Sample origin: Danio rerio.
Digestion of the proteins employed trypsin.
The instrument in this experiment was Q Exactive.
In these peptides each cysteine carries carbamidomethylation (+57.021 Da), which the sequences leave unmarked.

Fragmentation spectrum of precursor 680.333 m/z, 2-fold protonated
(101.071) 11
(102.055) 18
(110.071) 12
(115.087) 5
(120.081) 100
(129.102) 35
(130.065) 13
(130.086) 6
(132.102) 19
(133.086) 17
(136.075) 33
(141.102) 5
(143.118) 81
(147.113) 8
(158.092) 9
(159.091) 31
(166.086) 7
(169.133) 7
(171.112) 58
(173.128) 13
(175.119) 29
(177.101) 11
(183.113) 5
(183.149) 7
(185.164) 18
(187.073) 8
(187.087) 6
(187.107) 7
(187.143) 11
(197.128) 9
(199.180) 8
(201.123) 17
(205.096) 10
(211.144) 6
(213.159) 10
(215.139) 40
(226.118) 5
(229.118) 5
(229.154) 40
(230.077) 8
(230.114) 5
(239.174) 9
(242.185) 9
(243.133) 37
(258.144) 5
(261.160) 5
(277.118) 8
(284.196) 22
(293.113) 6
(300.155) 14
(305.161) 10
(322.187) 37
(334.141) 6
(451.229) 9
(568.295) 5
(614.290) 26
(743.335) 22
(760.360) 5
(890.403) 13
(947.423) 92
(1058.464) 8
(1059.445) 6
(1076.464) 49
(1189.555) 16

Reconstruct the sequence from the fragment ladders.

Precursor at m/z 680.333 and 2+, hence neutral mass 1358.651 Da.

y series (read from the C-terminus; start 19.018, water plus a proton):
y1 175.119: +156.101 = R
y2 322.187: +147.068 = F
y3 451.229: +129.042 = E
y4 614.290: +163.061 = Y
y5 743.335: +129.045 = E
y6 890.403: +147.068 = F
y7 947.423: +57.020 = G
y8 1076.464: +129.041 = E
y9 1189.555: +113.091 = L/I
Whole peptide (MH+) minus the last y ion: 170.10 = a gap that could be A + V, or G + L/I

From the N-terminus, the b series, with one proton (1.007) as its origin:
b2 171.112: +170.105 = a gap that could be A + V, or G + L/I
b3 284.196: +113.084 = L/I

Sequence with mass gaps: {170.105}LEGFEYEFR. Mass does not tell L from I, so L stands for either.

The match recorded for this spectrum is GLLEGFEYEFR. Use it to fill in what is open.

Gap 170.105 -> GL (170.106)
Its calculated mass is 1358.651 Da, and the precursor gives 1358.651.

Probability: 0.99
What each peak is:
immonium E 102.06
immonium F 120.08
immonium Y 136.08
a2 143.12
y1-NH3 158.09
b2 171.11
y1 175.12
internal GF-CO 177.10
internal EG 187.07
internal GF 205.10
internal LE-CO 215.14
internal LE 243.13
internal FE 277.12
b3 284.20
internal EY 293.11
internal LEG 300.16
y2-NH3 305.16
y2 322.19
internal EGF 334.14
y3 451.23
y4 614.29
y5 743.34
y6 890.40
y7 947.42
y8-H2O 1058.46
y8-NH3 1059.45
y8 1076.46
y9 1189.56